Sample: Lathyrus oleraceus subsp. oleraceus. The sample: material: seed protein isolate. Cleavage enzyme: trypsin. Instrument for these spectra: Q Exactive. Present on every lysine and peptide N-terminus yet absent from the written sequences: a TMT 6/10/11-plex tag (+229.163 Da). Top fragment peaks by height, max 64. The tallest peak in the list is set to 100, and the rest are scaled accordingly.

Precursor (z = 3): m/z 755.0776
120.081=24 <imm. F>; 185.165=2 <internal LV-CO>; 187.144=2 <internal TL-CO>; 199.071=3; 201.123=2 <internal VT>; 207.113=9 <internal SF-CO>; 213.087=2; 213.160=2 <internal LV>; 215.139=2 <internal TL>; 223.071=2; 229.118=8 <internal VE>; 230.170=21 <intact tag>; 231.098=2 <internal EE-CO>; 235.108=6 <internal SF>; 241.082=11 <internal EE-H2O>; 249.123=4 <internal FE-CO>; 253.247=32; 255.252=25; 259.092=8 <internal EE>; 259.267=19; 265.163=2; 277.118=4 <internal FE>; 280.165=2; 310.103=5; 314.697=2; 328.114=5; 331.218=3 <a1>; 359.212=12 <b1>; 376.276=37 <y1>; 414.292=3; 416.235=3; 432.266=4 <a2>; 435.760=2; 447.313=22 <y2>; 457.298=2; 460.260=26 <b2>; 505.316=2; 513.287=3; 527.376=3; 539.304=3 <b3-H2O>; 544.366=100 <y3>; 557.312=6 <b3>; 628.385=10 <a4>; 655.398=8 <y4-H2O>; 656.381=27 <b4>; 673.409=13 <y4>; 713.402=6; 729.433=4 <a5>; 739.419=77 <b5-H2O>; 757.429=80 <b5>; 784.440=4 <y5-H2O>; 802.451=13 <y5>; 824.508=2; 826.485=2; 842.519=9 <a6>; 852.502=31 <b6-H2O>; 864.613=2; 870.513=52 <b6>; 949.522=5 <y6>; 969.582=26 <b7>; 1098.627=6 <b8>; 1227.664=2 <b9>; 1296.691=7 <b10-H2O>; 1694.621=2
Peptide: ETPVTLVEESFEEPAK, probability 99%
Molecular formula: C96[13C]8H165N19[15N]2O34
Precursor mass error: +3.2 ppm
Share of listed intensity explained: 84%
Bond coverage: 15 of 15